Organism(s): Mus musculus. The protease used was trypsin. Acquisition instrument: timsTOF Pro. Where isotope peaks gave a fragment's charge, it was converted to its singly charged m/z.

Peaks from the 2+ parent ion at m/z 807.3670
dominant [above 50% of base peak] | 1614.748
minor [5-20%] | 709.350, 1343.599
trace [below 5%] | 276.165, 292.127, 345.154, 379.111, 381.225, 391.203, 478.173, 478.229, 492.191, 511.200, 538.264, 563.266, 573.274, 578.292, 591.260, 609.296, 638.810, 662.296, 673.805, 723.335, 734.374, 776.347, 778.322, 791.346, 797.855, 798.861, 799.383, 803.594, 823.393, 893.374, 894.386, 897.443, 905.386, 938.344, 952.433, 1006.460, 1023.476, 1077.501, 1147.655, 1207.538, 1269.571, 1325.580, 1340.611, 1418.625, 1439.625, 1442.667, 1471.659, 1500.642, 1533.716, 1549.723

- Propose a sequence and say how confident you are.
  1. LC(+57.02)AM(+15.99)VAENPSYNTK, probability 0.99

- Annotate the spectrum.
  y6 at 709.35, y7 at 823.39, y8 at 952.43, y9 at 1023.48, y11 at 1269.57, y12 at 1340.61, y13 at 1500.64, b3 at 345.15, b4 at 492.19, b5 at 591.26, b6 at 662.30, b7 at 791.35, b8 at 905.39, y9-NH3 at 1006.46, a5 at 563.27, prec-NH3++ at 798.86